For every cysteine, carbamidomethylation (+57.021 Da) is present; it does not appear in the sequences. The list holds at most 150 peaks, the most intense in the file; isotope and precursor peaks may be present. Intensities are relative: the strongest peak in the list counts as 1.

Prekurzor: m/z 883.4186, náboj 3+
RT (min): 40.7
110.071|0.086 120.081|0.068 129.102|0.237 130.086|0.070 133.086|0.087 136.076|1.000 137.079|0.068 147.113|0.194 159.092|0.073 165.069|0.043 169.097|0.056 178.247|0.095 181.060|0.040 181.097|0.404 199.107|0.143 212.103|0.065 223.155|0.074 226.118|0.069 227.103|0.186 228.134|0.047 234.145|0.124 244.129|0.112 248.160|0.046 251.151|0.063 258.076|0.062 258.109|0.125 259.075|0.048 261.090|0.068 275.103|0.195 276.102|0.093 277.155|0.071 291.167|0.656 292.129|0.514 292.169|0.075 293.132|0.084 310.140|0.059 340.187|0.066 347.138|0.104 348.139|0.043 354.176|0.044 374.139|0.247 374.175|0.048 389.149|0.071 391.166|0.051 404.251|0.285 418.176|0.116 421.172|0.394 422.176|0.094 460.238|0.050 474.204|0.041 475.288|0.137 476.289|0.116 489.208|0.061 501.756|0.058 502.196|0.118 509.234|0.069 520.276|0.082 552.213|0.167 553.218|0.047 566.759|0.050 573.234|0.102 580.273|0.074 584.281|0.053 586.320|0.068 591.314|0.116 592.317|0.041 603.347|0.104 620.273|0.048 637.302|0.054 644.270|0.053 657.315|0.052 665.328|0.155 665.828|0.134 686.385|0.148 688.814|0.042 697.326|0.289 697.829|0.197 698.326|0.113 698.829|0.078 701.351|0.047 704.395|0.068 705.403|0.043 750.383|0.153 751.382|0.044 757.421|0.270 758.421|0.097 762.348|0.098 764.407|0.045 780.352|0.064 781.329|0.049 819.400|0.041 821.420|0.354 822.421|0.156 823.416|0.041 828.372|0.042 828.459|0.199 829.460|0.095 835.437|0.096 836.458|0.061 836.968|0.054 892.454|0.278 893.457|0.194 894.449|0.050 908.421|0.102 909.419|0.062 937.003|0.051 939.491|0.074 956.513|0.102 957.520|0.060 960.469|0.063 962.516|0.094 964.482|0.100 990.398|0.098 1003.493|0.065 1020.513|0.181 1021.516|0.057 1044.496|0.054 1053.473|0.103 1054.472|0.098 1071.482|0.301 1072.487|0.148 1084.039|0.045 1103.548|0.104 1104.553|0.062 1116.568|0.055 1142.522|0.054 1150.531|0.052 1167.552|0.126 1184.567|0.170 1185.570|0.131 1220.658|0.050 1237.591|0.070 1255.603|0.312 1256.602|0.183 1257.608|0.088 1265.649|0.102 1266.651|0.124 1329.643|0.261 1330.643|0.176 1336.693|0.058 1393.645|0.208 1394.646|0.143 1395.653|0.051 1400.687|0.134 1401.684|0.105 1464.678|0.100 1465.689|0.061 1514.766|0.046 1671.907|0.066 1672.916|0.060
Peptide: YQEMIDKYIAPEM(+15.99)QAAM(+15.99)QAIGSK
Confidence in the match: 0.99
Molecular formula: C114H182N28O38S3
Precursor error: +0.3 ppm
Matched intensity: 76%
Cleavages seen: 18 of 22
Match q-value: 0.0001
Precursor neutral mass: 2647.234 Da
Peaks accounted for: y1-H2O 129.102, y1-NH3 130.086, imm. Y 136.076, imm. Y iso1 137.079, y1 147.113, internal AP 169.097, internal PE-CO 199.107, internal PE 227.103, y2 234.145, internal DK 244.129, internal QE 258.109, internal EM 261.090, b2-NH3 275.103, internal M(+15.99)Q 276.102, internal YI 277.155, y3 291.167, b2 292.129, y3 iso1 292.169, b2 iso1 293.132, internal M(+15.99)QA 347.138, internal M(+15.99)QA iso1 348.139, internal PEM(+15.99) 374.139, internal EMI 374.175, internal QEM 389.149, y4 404.251, internal M(+15.99)QAA 418.176, b3 421.172, b3 iso1 422.176, y5 475.288, internal KYIA 476.289, y10-H2O^2 501.756, internal PEM(+15.99)Q 502.196, internal IDKY 520.276, b4 552.213, b4 iso1 553.218, internal PEM(+15.99)QA 573.234, y11^2 584.281, y6-NH3 586.320, y6 603.347, internal PEM(+15.99)QAA 644.270, y13-CH4SO^2 665.328, y13-CH4SO^2 iso1 665.828, y7-CH4SO 686.385, y13-NH3^2 688.814, y13^2 697.326, y13^2 iso1 697.829, y13^2 iso2 698.326, y13^2 iso3 698.829, y7 750.383, y7 iso1 751.382, y8-CH4SO 757.421, y8-CH4SO iso1 758.421, y8 821.420, y8 iso1 822.421, y9-CH4SO 828.459, y9-CH4SO iso1 829.460, y9 892.454, y9 iso1 893.457, b7 908.421, b7 iso1 909.419, y10-CH4SO 956.513, y10-CH4SO iso1 957.520, y10-NH3 1003.493, y10 1020.513, y10 iso1 1021.516, b8-H2O 1053.473, b8-H2O iso1 1054.472, b8 1071.482, b8 iso1 1072.487, y11-CH4SO 1103.548, y11-CH4SO iso1 1104.553, y11-NH3 1150.531, y11 1167.552, b9 1184.567, b9 iso1 1185.570, b10-H2O 1237.591, b10 1255.603, b10 iso1 1256.602, b10 iso2 1257.608, y13-CH4SO 1329.643, y13-CH4SO iso1 1330.643, y13 1393.645, y13 iso1 1394.646, y13 iso2 1395.653, y14-CH4SO 1400.687, y14-CH4SO iso1 1401.684, y14 1464.678, y14 iso1 1465.689

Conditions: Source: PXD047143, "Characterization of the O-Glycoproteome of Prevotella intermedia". The biological material was derived from Prevotella intermedia ATCC 25611 = DSM 20706. Sample conditions: strain: ATCC 25611. Cleaved with trypsin. The measurements were made on Orbitrap Fusion Lumos.